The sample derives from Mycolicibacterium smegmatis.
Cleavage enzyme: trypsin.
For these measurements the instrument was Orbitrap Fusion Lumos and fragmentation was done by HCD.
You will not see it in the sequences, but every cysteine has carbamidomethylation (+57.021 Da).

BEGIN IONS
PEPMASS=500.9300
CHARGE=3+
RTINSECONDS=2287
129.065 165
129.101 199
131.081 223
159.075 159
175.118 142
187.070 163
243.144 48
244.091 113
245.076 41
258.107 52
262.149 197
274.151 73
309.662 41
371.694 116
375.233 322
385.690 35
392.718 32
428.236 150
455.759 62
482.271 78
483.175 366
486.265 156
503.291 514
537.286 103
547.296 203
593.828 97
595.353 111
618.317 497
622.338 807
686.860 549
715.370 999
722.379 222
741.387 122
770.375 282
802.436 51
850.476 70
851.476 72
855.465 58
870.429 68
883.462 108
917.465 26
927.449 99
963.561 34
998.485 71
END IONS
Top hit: AGEGLRDALDQISR 99%
Mods: none; Molecular formula: C61H105N21O23; Precursor mass error: -0.7 ppm; Matched intensity: 71%; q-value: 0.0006; Observed mass: 1499.768 Da; Peptide ends: one end was not made by the enzyme; Stretches of unproven order: none
Interpreted peaks: 129.065 b2, 159.075 internal GE-CO, 175.118 y1, 187.070 internal GE, 243.144 y4-H2O++, 244.091 internal DQ, 258.107 b3, 262.149 y2, 309.662 y5++, 375.233 y3, 385.690 b8++, 392.718 y7-H2O++, 486.265 y4-NH3, 503.291 y4, 537.286 y9++, 593.828 y10++, 618.317 y5, 622.338 y11++, 686.860 y12++, 715.370 y13++, 770.375 b8, 802.436 y7, 855.465 a9, 883.462 b9, 917.465 y8, 998.485 b10